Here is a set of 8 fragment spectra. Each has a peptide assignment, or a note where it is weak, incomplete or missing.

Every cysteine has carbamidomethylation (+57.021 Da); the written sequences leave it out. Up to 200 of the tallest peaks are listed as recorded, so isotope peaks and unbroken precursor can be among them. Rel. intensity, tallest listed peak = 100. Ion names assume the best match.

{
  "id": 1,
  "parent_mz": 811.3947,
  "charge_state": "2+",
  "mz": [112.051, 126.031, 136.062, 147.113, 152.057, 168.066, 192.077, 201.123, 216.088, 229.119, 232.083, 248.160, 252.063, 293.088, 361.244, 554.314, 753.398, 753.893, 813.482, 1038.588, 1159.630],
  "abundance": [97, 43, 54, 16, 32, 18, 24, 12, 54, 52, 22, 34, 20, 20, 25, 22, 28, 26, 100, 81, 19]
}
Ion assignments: 147.113 y1 | 248.160 y2 | 361.244 y3 | 813.482 y7 | 1038.588 y9 | 229.119 b2 | 554.314 y10-H3PO4++ | 201.123 a2
Candidates:
* VETSS[Phospho]PQPQQVLTK [0.90]
* VETS[Phospho]SPQPQQVLTK [0.05]
Localization is not certain.
Bond coverage: 6 of 13
Species: Exaiptasia diaphana

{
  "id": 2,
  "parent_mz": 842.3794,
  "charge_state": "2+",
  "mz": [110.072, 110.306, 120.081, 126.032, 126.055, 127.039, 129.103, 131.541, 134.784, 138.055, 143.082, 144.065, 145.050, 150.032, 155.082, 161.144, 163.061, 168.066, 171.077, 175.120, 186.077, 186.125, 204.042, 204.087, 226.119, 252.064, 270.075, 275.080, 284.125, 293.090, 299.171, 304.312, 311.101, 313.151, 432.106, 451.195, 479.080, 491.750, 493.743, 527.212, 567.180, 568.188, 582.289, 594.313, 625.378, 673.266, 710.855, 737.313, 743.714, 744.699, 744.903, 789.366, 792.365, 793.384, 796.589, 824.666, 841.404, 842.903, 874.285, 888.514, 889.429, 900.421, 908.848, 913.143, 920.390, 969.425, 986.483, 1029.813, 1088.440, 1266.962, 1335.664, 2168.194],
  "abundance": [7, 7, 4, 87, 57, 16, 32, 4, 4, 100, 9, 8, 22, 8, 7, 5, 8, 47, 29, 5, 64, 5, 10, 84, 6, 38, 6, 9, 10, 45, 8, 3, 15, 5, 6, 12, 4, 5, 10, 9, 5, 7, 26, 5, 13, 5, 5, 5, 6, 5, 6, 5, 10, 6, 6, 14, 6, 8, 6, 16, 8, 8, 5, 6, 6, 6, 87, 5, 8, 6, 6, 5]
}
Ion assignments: 175.120 y1 | 625.378 y6 | 889.429 y8 | 986.483 y9 | 493.743 y9++ | 888.514 y9-H3PO4 | 171.077 b2-H3PO4 | 567.180 b5-H2O | 793.384 precursor-H3PO4++
Candidates:
* T[Phospho]SSQTIPPS[Phospho]PGPAKR [0.50]
* TS[Phospho]SQTIPPS[Phospho]PGPAKR [0.25]
* TSSQT[Phospho]IPPS[Phospho]PGPAKR [0.10]
* TSS[Phospho]QTIPPS[Phospho]PGPAKR [0.05]
Localization is not certain.
Species: Exaiptasia diaphana

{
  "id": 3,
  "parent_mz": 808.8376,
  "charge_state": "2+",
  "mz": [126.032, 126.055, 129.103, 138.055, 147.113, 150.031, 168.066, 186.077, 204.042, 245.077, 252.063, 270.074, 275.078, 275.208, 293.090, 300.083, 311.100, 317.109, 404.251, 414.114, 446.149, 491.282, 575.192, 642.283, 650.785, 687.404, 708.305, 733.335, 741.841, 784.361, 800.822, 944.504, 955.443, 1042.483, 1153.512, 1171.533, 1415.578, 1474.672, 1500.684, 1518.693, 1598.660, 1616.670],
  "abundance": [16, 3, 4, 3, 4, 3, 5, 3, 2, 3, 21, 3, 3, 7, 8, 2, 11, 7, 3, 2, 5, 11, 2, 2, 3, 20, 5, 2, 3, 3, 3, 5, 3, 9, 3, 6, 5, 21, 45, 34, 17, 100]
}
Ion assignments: 147.113 y1 | 275.208 y2 | 404.251 y3 | 491.282 y4 | 687.404 y6 | 955.443 y8 | 1042.483 y9 | 1171.533 y10 | 650.785 y11++ | 1415.578 y12 | 708.305 y12++ | 317.109 b3 | 446.149 b4 | 575.192 b5 | 129.103 y1-H2O | 944.504 y9-H3PO4 | 1153.512 y10-H2O | 642.283 y11-NH3++ | 300.083 b3-NH3 | 1616.670 precursor
Candidates:
* SNDEESTS[Phospho]PVSEKK [0.90]
* SNDEEST[Phospho]SPVSEKK [0.10]
Localization is not certain.
Bond coverage: 10 of 13
Species: Exaiptasia diaphana

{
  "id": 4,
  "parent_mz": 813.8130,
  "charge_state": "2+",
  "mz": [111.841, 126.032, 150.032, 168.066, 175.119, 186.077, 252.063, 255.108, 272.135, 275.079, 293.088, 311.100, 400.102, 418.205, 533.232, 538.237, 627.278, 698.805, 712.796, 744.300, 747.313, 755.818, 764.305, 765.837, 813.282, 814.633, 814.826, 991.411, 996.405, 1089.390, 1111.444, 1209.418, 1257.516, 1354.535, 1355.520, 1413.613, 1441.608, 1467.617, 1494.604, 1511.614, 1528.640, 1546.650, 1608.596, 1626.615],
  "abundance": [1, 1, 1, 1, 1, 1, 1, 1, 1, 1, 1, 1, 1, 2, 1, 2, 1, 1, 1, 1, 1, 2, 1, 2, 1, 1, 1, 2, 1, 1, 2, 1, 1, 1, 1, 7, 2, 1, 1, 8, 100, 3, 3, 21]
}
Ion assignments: 175.119 y1 | 418.205 y3 | 533.232 y4 | 1089.390 y8 | 272.135 b2 | 538.237 b4 | 1209.418 b9 | 991.411 y8-H3PO4 | 1257.516 y10-H3PO4 | 1413.613 y11-H3PO4 | 255.108 b2-NH3 | 747.313 b6-NH3 | 1111.444 b9-H3PO4 | 1354.535 b11-H3PO4 | 1626.615 precursor
Candidates:
* DRHEPEYS[Phospho]DNER [0.90]
Bond coverage: 5 of 11
Species: Exaiptasia diaphana

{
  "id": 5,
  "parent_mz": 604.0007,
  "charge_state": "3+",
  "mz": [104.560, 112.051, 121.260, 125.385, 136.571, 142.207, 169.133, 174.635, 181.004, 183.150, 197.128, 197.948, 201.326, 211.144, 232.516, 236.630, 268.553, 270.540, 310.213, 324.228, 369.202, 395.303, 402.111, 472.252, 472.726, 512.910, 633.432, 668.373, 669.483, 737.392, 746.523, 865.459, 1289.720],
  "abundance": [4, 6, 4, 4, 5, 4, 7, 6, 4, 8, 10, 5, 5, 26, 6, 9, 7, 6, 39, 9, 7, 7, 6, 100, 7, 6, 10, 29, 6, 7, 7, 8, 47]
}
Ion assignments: 472.252 y4 | 236.630 y4++ | 668.373 y6 | 211.144 b2 | 310.213 b3 | 633.432 b6 | 746.523 b7 | 737.392 y7-H3PO4 | 369.202 y7-H3PO4++ | 865.459 y8-H3PO4 | 1289.720 y12-H3PO4 | 183.150 a2 | 169.133 int. PV-CO | 197.128 int. PV | 324.228 int. IPI
Candidates:
* LPVIPILTQS[Phospho]PVPAER [0.99]
Bond coverage: 6 of 15

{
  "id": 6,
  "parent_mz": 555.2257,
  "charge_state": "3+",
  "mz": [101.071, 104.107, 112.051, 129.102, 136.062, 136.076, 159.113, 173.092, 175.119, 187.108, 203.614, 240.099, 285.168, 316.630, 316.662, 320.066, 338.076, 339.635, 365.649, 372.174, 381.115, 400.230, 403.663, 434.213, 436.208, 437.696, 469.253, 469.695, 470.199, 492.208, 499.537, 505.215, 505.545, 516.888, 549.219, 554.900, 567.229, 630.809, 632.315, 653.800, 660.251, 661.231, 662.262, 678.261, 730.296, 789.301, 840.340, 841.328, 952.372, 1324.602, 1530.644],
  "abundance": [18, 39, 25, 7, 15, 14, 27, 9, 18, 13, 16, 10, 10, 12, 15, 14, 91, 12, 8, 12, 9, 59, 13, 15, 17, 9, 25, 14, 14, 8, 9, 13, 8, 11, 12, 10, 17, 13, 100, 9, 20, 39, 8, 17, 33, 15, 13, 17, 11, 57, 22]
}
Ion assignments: 175.119 y1 | 400.230 y3 | 567.229 y4 | 730.296 y5 | 365.649 y5++ | 285.168 b2 | 549.219 b4 | 678.261 b5 | 339.635 b5++ | 403.663 b6++ | 469.253 y4-H3PO4 | 632.315 y5-H3PO4 | 316.662 y5-H3PO4++ | 840.340 y6-H2O | 841.328 y6-NH3 | 660.251 b5-H2O | 661.231 b5-NH3 | 101.071 a1 | 136.076 immonium Y
Candidates:
* QRS[Phospho]PEQQYS[Phospho]PQR [0.99]
Bond coverage: 8 of 11
Species: Exaiptasia diaphana

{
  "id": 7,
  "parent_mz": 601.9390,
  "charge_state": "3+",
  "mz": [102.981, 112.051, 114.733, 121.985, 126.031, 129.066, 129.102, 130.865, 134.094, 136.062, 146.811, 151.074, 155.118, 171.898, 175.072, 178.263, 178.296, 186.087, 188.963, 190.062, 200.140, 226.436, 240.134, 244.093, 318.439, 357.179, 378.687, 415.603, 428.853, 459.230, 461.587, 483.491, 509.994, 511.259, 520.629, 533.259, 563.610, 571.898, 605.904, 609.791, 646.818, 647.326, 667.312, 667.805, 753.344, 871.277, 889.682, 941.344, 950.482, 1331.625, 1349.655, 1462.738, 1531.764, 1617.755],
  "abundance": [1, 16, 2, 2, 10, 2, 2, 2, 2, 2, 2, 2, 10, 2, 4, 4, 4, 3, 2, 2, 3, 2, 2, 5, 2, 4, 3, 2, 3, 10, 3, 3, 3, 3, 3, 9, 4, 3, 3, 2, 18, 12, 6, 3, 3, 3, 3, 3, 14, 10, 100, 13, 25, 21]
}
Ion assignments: 950.482 y8 | 533.259 y9++ | 646.818 y11++ | 1349.655 y12 | 1462.738 y13 | 175.072 b2 | 1531.764 y14-H3PO4 | 244.093 b3-H3PO4 | 357.179 b4-H3PO4 | 186.087 int. QG | 647.326 y11++ M+1
Candidates:
* SSS[Phospho]IGNIDSSQGYRPR [0.80]
* S[Phospho]SSIGNIDSSQGYRPR [0.05]
Localization is not certain.
Species: Exaiptasia diaphana

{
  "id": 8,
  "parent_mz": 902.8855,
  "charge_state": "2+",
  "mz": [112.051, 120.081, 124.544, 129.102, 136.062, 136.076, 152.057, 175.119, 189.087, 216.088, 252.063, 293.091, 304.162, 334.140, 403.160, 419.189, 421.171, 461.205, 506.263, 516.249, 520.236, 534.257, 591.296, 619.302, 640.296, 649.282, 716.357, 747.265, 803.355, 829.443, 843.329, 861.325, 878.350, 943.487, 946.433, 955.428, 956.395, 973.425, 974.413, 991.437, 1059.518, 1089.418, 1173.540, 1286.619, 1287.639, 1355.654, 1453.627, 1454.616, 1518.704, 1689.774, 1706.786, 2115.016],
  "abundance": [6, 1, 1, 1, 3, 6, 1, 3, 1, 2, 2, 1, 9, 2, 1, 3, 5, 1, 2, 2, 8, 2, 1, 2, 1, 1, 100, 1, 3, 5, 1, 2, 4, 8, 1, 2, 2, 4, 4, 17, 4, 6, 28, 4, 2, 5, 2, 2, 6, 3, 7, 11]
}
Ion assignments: 175.119 y1 | 304.162 y2 | 419.189 y3 | 520.236 y4 | 619.302 y5 | 716.357 y6 | 829.443 y7 | 943.487 y8 | 1173.540 y10 | 1286.619 y11 | 1453.627 y12 | 189.087 b2 | 747.265 b6 | 1089.418 b9 | 1355.654 y12-H3PO4 | 1518.704 y13-H3PO4 | 334.140 b3-H2O | 421.171 b4-H3PO4 | 534.257 b5-H3PO4 | 649.282 b6-H3PO4 | 878.350 b8-H3PO4 | 991.437 b9-H3PO4 | 136.076 immonium Y
Candidates:
* STYS[Phospho]LDDNIPVTDER [0.99]
Bond coverage: 13 of 14
Species: Exaiptasia diaphana

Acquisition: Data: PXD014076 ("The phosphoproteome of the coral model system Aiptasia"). The analysed material came from Exaiptasia diaphana. The proteins were cleaved with trypsin. Peaks come from MaxQuant's processed lists, in which most multiply charged fragments are given as 1+.